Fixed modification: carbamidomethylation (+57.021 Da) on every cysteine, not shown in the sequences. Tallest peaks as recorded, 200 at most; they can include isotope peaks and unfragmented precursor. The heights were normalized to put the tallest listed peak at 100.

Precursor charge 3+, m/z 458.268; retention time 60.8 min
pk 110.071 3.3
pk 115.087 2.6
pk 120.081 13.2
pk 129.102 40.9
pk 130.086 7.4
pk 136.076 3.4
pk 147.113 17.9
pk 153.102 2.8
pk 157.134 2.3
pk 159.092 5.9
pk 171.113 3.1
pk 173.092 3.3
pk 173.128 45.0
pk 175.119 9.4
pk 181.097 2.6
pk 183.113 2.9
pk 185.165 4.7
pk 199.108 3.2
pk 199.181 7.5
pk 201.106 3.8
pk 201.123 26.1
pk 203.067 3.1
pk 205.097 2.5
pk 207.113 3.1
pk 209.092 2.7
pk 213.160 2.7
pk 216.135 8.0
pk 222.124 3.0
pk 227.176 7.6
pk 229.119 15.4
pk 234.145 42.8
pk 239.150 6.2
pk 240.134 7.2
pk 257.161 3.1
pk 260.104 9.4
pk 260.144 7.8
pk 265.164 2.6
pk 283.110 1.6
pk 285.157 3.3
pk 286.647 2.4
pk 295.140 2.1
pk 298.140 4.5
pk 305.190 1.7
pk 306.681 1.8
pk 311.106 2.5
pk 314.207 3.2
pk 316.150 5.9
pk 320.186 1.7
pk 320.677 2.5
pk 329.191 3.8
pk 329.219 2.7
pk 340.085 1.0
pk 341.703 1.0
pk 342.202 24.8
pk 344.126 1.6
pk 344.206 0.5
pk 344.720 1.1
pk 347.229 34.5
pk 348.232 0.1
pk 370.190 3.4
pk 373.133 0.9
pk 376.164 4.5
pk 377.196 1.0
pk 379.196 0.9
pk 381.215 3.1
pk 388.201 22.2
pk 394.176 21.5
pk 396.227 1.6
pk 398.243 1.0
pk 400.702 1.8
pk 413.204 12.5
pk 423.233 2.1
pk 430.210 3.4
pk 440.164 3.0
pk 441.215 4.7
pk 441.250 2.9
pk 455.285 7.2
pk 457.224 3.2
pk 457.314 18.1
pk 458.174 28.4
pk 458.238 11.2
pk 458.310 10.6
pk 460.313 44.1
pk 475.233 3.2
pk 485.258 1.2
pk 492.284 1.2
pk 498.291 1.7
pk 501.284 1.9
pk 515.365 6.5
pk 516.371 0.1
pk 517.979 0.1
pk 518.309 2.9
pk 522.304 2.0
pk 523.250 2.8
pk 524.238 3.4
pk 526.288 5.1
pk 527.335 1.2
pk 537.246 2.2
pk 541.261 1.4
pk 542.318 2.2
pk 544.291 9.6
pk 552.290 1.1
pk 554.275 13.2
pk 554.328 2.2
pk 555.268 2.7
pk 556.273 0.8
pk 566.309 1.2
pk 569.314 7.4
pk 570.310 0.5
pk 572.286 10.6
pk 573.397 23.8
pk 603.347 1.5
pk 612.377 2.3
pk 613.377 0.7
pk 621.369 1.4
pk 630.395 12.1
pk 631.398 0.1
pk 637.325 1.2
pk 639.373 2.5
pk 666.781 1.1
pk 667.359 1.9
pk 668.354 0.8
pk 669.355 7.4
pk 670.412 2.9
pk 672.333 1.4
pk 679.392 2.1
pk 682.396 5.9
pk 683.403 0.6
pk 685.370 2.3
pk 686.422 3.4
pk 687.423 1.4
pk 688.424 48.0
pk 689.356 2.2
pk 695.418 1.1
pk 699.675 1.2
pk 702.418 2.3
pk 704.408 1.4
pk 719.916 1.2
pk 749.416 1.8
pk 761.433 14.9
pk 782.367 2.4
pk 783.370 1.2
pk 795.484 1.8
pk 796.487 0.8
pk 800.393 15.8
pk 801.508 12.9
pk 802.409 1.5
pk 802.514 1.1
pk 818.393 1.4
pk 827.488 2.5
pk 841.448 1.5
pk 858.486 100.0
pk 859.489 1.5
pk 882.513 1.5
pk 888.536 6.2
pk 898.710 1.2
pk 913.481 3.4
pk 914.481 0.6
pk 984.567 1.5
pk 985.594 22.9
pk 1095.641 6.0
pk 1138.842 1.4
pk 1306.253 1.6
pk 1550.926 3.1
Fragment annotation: y1-H2O at 129.102, y1-NH3 at 130.086, y1 at 147.113, y2-H2O at 216.135, y2 at 234.145, b2 at 260.144, b5^2+ at 286.647, internal SLD-H2O at 298.140, internal LLS at 314.207, internal SLD at 316.150, y3-H2O at 329.219, internal LDI at 342.202, y6^2+ at 344.720, y3 at 347.229, y3 isotope at 348.232, b3-H2O at 370.190, b3 at 388.201, b7^2+ at 400.702, internal PSLD at 413.204, internal LDIL at 455.285, y4 at 460.313, b4 at 485.258, internal PSLDI at 526.288, a5 at 544.291, b5-H2O at 554.275, b5 at 572.286, y5 at 573.397, y11-H2O^2+ at 612.377, internal PSLDIL at 639.373, b6-H2O at 667.359, y6-H2O at 670.412, b6 at 685.370, y6 at 688.424, b7 at 800.393, y7 at 801.508, y7 isotope at 802.514, y8 at 888.536, b8 at 913.481, b8 isotope at 914.481, y9 at 985.594, y10-H2O at 1095.641
Possible identities:
1. MKQPSLDILLSK (99%)
Formula: C61H109N15O18S
Calculated mass: 1371.7796 Da
Share of listed intensity explained: 45%
Cleavages seen: 10 of 11
Measured neutral mass: 1371.782 Da
Residues the ladder does not order: M1-K2

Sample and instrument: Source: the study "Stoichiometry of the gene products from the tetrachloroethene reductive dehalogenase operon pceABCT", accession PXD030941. Protein cleavage by trypsin. Data were collected on Orbitrap Exploris 480.